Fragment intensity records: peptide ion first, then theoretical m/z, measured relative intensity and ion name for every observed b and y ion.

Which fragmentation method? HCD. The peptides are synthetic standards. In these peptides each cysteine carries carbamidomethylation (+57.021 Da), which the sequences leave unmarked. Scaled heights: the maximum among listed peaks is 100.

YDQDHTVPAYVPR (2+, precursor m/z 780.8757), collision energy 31
175.12 5 y_1
272.17 16 y_2
279.10 3 b_2
371.24 5 y_3
407.16 3 b_3
520.29 13 y_9^2
522.18 4 b_4
534.30 3 y_4
577.80 5 y_10^2
605.34 4 y_5
641.83 10 y_11^2
659.24 11 b_5
699.34 8 y_12^2
702.39 100 y_6
760.29 18 b_6
801.46 28 y_7
859.36 20 b_7
902.51 34 y_8
1027.45 2 b_9
1039.57 10 y_9
1154.60 7 y_10
1190.51 3 b_10
1289.58 5 b_11

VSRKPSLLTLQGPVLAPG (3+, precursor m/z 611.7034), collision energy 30
173.09 100 y_2
244.13 9 y_3
343.21 2 b_3
471.30 1 b_4
491.81 1 b_9^2
548.35 2 b_10^2
612.38 11 b_11^2
640.89 17 b_12^2
689.41 3 b_13^2
738.95 30 b_14^2
768.47 1 b_7
795.49 11 b_15^2
831.01 11 b_16^2
867.52 3 y_17^2
881.56 2 b_8
982.60 1 b_9
1095.69 2 b_10
1223.75 3 b_11
1280.77 2 b_12

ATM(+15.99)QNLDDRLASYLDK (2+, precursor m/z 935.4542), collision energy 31
147.11 58 y_1
173.09 14 b_2
262.14 100 y_2
320.13 6 b_3
375.22 69 y_3
448.19 13 b_4
538.29 33 y_4
562.23 6 b_5
587.78 4 b_10^2
623.30 8 b_11^2
625.32 52 y_5
666.81 18 b_12^2
675.31 6 b_6
696.36 19 y_6
775.89 15 y_13^2
809.44 5 y_7
849.41 31 y_14^2
899.94 25 y_15^2
965.54 43 y_8
1061.47 6 b_9
1080.57 35 y_9
1174.55 7 b_10
1195.60 36 y_10
1245.59 34 b_11
1308.68 21 y_11
1332.62 23 b_12
1422.72 27 y_12
1495.68 30 b_13
1550.78 13 y_13
1608.77 19 b_14
1723.80 17 b_15

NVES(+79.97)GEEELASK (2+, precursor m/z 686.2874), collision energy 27
147.11 15 y_1
214.12 100 b_2
234.14 46 y_2
305.18 43 y_3
343.16 23 b_3
418.27 31 y_4
547.31 21 y_5
579.73 11 y_10^2
629.27 13 y_11^2
676.35 39 y_6
805.39 8 y_7
862.42 39 y_8
1029.41 59 y_9
1158.46 56 y_10

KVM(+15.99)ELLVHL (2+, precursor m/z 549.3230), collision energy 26
132.10 1 y_1
228.17 5 b_2
269.16 63 y_2
368.23 9 y_3
375.21 3 b_3
435.74 1 y_7^2
481.31 5 y_4
483.78 100 b_8^2
485.28 6 y_8^2
504.25 4 b_4
594.40 4 y_5
617.33 5 b_5
723.44 6 y_6
730.42 16 b_6
829.49 87 b_7
870.48 20 y_7
969.54 15 y_8